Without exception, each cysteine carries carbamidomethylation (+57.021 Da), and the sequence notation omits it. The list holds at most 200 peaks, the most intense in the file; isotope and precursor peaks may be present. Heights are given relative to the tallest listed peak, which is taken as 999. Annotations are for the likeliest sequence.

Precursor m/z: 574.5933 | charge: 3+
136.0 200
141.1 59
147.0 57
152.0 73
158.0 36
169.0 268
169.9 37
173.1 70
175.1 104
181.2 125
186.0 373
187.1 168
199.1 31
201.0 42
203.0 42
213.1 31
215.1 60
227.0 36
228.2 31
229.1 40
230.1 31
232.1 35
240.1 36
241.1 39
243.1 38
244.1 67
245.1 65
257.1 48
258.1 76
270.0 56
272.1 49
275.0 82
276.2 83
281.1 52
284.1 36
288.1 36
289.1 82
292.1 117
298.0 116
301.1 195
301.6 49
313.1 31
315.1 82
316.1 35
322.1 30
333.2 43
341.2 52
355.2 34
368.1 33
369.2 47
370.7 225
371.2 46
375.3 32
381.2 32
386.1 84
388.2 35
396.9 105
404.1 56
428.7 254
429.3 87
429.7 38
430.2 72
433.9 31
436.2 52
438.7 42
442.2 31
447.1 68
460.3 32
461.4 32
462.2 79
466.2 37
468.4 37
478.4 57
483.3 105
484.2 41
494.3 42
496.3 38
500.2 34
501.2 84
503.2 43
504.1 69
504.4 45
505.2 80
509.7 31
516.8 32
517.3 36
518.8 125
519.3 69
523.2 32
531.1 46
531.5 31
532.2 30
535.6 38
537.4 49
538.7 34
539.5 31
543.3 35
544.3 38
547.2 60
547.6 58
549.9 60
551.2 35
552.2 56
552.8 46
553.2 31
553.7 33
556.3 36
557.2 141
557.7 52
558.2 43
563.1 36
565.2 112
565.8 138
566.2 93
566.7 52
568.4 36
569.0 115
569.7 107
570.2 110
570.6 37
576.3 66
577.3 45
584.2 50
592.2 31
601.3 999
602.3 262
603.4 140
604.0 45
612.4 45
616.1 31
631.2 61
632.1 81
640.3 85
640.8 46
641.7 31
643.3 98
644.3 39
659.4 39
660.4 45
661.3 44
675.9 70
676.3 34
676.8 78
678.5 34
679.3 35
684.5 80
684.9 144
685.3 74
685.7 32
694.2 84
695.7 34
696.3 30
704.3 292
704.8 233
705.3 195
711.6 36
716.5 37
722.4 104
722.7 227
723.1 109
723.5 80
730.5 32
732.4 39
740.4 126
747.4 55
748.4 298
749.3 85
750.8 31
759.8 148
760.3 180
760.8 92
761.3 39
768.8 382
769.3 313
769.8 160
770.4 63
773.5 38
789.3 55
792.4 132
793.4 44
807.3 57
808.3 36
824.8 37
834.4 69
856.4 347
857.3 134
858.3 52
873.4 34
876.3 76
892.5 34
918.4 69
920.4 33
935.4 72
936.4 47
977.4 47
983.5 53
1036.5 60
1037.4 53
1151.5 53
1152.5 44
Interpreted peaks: y1 at 175.1, y3 at 333.2, y6 at 601.3, y7 at 748.4, y9 at 1036.5, y9^2+ at 518.8, y11^2+ at 640.3, y13^2+ at 704.3, y14^2+ at 768.8, b2 at 186.0, b3 at 315.1, y4-18 at 429.3, y6 isotope at 602.3, y7 isotope at 749.3
Peptide: GQEGAQDCKFPGNTGR
Probability: 99%
Modified residues: only the fixed ones
Chemical formula: C69H108N24O26S
Monoisotopic mass: 1720.7587 Da
Error: -0.4 ppm
Share of listed intensity explained: 20%
Bonds covered: 8 of 15
Protein: Repetin (RPTN, Q6XPR3)
Location: 104-119
Protein's organism: Homo sapiens
Order taken from the database: G1-Q2, G4-A5, Q6-D7, C8-K9, P11-N13, T14-G15

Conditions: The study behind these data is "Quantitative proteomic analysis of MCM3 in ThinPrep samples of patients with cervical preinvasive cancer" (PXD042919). The analysed material came from Homo sapiens. Recorded for this sample: material: cervical cytology cells (ThinPrep liquid-based sample); method: Orbitrap Fusion, DDA. Cleaved with trypsin. Fragment m/z values are accurate only to about 0.5.